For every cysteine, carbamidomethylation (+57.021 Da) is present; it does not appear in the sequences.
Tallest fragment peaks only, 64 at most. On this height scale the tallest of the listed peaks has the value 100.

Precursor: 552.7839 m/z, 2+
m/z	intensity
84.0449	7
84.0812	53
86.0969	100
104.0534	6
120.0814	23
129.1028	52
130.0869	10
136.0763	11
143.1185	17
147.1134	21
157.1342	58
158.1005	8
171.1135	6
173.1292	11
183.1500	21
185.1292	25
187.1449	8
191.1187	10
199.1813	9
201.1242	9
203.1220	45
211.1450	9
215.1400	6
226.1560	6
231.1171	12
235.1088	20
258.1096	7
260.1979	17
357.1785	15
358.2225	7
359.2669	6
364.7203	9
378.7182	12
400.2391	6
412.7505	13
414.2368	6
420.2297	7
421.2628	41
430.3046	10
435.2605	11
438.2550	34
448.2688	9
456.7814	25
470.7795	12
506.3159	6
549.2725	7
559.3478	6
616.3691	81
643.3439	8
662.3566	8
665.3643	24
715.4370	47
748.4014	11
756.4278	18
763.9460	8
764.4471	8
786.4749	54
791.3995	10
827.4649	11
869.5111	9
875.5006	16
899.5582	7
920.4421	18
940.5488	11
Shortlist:
* ALEELEAAMK (prob. 0.99)
Calculated monoisotopic mass: 1103.5533 Da
Mass error: -0.0 ppm
Cleavages seen: 6 of 9
Fragment assignments: 147.1134 y1, 420.2297 y4, 549.2725 y5, 662.3566 y6, 791.3995 y7, 920.4421 y8, 185.1292 b2, 129.1028 y1-H2O, 130.0869 y1-NH3, 157.1342 a2, 84.0449 immonium E-H2O, 84.0812 immonium K-NH3, 86.0969 immonium L/I, 104.0534 immonium M

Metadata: Sample conditions: organism: mouse cecal microbiota; treatment: 100% U-13C glucose labelling; medium: deoxygenated M9 medium with 0.3 g/L sodium thioglycolate; setting: anaerobic incubation. Enzymatic digestion was performed using trypsin. The spectra come from Orbitrap Fusion Lumos, and fragmentation was by HCD.